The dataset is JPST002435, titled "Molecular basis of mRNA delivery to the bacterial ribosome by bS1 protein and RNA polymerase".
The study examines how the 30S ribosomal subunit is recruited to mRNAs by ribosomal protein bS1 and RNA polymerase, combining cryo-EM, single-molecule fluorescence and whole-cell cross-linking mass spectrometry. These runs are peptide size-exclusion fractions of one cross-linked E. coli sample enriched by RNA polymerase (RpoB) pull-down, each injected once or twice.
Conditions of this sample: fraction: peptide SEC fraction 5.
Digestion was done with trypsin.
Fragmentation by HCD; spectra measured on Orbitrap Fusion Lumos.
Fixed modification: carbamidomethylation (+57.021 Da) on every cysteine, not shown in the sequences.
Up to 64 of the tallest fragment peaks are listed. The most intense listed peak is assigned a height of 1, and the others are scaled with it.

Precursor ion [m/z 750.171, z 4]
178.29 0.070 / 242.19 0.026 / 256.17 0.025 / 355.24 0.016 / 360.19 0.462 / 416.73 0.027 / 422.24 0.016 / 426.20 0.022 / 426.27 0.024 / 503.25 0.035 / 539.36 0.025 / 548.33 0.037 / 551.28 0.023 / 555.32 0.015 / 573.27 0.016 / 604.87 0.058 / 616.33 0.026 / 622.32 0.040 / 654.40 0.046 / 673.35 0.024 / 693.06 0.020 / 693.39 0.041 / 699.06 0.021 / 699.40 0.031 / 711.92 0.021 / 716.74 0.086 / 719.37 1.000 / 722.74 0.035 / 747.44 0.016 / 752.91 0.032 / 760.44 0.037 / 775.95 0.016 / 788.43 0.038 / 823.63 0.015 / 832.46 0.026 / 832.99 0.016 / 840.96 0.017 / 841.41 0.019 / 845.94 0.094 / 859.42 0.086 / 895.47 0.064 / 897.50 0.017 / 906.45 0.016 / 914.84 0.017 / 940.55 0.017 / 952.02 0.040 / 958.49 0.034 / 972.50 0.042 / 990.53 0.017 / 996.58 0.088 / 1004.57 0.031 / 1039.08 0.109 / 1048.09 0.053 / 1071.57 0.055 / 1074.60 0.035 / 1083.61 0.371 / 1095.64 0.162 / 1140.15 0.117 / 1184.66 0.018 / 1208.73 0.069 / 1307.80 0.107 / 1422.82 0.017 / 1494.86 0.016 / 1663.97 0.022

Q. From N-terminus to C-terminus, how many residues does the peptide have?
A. Length: 29 residues.

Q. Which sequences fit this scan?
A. GVVVAIDKDVVLVDAGLKSESAIPAEQFK
Confidence in the match: 99%
Not ruled out: none close

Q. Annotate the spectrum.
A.
mz,ion
242.19,internal LK
256.17,b3
355.24,b4
360.19,y6(2+)
416.73,y7(2+)
422.24,y3
426.20,internal PAEQ
426.27,b5
539.36,b6
548.33,b11(2+)
551.28,y4
573.27,internal PAEQF
604.87,b12(2+)
622.32,y5
654.40,b13(2+)
699.06,b21(3+)
699.40,b21(3+) isotope
711.92,b14(2+)
719.37,y6
722.74,b22(3+)
747.44,b15(2+)
752.91,y14(2+)
760.44,b23(3+)
775.95,b16(2+)
788.43,y15(2+)
832.46,y7
845.94,y16(2+)
895.47,y17(2+)
897.50,b9
914.84,y26(3+)
952.02,y18(2+)
990.53,y9
996.58,b10
1004.57,b20(2+)
1039.08,b21-18(2+)
1048.09,b21(2+)
1074.60,b22-18(2+)
1083.61,b22(2+)
1095.64,b11
1140.15,b23(2+)
1208.73,b12
1307.80,b13
1422.82,b14
1663.97,b17

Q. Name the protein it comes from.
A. Small ribosomal subunit protein bS1 (rpsA, P0AG69), residues 26 to 54.

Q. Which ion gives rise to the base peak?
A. Identity of m/z 719.37: y6 - the last 6 residues (PAEQFK), charge 1+.